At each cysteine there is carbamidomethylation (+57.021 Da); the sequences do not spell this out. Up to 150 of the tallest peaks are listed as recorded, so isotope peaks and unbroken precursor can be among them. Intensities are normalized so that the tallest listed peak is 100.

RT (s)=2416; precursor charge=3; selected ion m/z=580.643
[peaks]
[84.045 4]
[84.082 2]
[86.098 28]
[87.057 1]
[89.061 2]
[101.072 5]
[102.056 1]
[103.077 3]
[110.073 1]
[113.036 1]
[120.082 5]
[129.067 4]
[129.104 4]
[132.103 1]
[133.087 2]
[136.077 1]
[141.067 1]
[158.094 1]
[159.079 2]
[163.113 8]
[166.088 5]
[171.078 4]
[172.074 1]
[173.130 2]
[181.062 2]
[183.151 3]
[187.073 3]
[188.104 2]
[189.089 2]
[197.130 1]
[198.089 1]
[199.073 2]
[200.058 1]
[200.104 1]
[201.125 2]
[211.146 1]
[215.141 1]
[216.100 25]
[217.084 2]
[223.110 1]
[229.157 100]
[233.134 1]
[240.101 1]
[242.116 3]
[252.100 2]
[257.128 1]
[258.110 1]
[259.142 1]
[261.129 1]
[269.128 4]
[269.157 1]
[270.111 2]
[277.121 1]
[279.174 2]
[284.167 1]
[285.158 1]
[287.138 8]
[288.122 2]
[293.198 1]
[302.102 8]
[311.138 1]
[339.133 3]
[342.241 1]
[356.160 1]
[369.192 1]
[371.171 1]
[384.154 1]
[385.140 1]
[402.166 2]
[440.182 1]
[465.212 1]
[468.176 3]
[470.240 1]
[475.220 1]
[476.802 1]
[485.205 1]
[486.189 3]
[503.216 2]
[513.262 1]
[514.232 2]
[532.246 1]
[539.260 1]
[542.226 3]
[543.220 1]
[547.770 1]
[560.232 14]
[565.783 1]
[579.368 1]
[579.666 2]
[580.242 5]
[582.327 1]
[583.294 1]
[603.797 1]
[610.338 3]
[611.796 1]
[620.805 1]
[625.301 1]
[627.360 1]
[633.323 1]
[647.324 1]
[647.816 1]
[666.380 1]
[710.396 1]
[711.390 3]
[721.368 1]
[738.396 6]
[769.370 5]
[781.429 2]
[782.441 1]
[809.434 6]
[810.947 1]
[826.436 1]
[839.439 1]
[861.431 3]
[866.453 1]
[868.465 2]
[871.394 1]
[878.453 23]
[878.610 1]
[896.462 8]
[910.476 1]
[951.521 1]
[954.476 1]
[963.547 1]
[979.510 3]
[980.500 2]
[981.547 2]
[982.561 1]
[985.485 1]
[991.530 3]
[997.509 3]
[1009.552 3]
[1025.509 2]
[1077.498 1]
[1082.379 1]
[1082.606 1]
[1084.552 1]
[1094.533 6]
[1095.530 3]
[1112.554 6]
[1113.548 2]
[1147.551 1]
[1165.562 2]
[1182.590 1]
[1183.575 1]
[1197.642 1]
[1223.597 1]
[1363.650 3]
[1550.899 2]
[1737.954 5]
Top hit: TNAN[Deamidated]TPDRLQQASLPL
How sure: fairly high
Modifications: deamidation on N4 | Molecular formula: C73H122N22O27 | Share of listed intensity explained: 53% | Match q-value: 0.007 | From protein: Chymotrypsinogen A (P00766) | Neutral mass: 1738.907 Da
Ion assignments:
84.045  imm Q-NH3
86.098  imm L/I
87.057  imm N
101.072  imm Q
132.103  y_1
141.067  AS-H2O internal
159.079  AS internal
173.130  SL-CO internal
187.073  AN[Deamidated] internal
188.104  a_2
189.089  N[Deamidated]T-CO internal
198.089  b_2-H2O
199.073  b_2-NH3
200.104  QA internal
201.125  SL internal
211.146  y_2-H2O
216.100  b_2
217.084  N[Deamidated]T internal
229.157  y_2
257.128  QQ internal
259.142  a_3
269.128  b_3-H2O
270.111  b_3-NH3
287.138  b_3
288.122  AN[Deamidated]T internal
342.241  y_3
369.192  PDR internal
384.154  b_4-H2O
385.140  b_4-NH3
402.166  b_4
470.240  TPDR internal
475.220  a_5
485.205  b_5-H2O
486.189  b_5-NH3
503.216  b_5
547.770  b_10-H2O++
610.338  PDRLQ internal
611.796  b_11-H2O++
620.805  b_11++
647.324  b_12-H2O++
647.816  b_12-NH3++
738.396  PDRLQQ internal
871.394  b_8
1084.552  a_10
1094.533  b_10-H2O
1095.530  b_10-H2O 13C
1112.554  b_10
1113.548  b_10 13C

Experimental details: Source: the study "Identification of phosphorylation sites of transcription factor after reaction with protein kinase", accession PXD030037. The sample comes from Malus domestica. Recorded for this sample: extract: in-gel chymotrypsin digest. The digestion used chymotrypsin. Instrument for these spectra: Q Exactive.